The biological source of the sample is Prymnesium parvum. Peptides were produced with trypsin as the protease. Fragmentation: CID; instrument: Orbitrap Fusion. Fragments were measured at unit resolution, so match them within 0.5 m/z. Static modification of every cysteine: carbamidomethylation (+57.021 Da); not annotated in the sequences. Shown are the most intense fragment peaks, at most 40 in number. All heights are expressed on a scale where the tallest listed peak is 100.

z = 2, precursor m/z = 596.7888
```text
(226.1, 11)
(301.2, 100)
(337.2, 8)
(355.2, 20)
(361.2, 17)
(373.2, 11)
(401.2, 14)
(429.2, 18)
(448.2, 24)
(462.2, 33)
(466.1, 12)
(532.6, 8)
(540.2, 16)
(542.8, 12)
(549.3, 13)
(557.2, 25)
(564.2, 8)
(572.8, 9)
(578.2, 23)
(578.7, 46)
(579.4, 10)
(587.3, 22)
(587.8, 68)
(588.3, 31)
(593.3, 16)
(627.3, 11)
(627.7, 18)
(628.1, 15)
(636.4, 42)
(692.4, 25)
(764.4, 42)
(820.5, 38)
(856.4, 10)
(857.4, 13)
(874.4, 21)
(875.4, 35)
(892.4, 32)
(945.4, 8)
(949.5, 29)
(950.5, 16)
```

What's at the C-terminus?
Lysine [K].

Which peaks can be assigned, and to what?
* 301.2 = y3
* 448.2 = y4
* 549.3 = y5
* 636.4 = y6
* 764.4 = y7
* 950.5 = y8
* 532.6 = y9++
* 429.2 = b4
* 557.2 = b5
* 892.4 = b8
* 226.1 = b3-NH3
* 540.2 = b5-NH3
* 627.3 = b6-NH3
* 874.4 = b8-H2O
* 875.4 = b8-NH3
* 401.2 = a4
* 587.8 = parent-H2O++

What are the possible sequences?
AGNWQSTFPGK
ID confidence: 99%

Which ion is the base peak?
The ion at m/z 301.2 is y3, corresponding to the last 3 residues (PGK), charge 1+.